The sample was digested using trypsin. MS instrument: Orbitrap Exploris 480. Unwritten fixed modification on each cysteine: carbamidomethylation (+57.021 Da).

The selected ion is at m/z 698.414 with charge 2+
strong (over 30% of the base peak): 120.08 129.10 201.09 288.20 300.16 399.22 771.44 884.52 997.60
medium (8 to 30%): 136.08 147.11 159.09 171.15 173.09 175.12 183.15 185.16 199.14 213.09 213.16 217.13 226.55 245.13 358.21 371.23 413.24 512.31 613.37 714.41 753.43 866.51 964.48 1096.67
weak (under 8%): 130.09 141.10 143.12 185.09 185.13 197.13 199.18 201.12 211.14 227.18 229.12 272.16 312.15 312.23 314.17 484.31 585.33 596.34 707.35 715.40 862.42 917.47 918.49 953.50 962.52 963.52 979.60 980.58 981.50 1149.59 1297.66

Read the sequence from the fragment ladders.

Neutral precursor mass: 1394.813 Da, from m/z 698.414 at charge 2+.

Starting from water plus a proton (19.018), the y series reads from the C-terminus:
y1 175.12: +156.10 = R
y2 288.20: +113.08 = L/I
y? 613.37: +325.17 = a gap, not read here
y? 714.41: +101.04 = T
y? 771.44: +57.03 = G
y? 884.52: +113.08 = L/I
y? 997.60: +113.08 = L/I
y? 1096.67: +99.07 = V
Difference between MH+ and the last y ion: 299.15 = a gap that may be L/I + W (this step gives no order)

b ions: N-terminus first, starting mass one proton (1.007):
b2 201.09: +200.08 = a gap that may be A + E (this step gives no order)
b3 300.16: +99.07 = V
b4 399.22: +99.06 = V
b5 512.31: +113.09 = L/I

Sequence with mass gaps: [200.08]VVLLGT[325.17]LR. L stands for leucine or isoleucine, which have the same mass.

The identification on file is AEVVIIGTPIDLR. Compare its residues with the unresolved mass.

200.08 Da is AE, whose residues add up to 200.080.
325.17 Da is PID, whose residues add up to 325.164.
Its calculated mass is 1394.813 Da, and the precursor gives 1394.813.

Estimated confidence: 99%
Fragment assignments: 171.15 (int VV-CO), 173.09 (a2), 175.12 (y1), 183.15 (int PI-CO), 185.16 (int VI-CO), 199.14 (int VV), 199.18 (int II-CO), 201.09 (b2), 201.12 (int EV-CO), 211.14 (int PI), 213.16 (int VI), 227.18 (int II), 229.12 (int EV), 272.16 (a3), 288.20 (y2), 300.16 (b3), 312.23 (int VVI), 371.23 (a4), 399.22 (b4), 484.31 (a5), 512.31 (b5), 596.34 (y5-NH3), 613.37 (y5), 714.41 (y6), 753.43 (y7-H2O), 771.44 (y7), 866.51 (y8-H2O), 884.52 (y8), 979.60 (y9-H2O), 980.58 (y9-NH3), 997.60 (y9), 1096.67 (y10)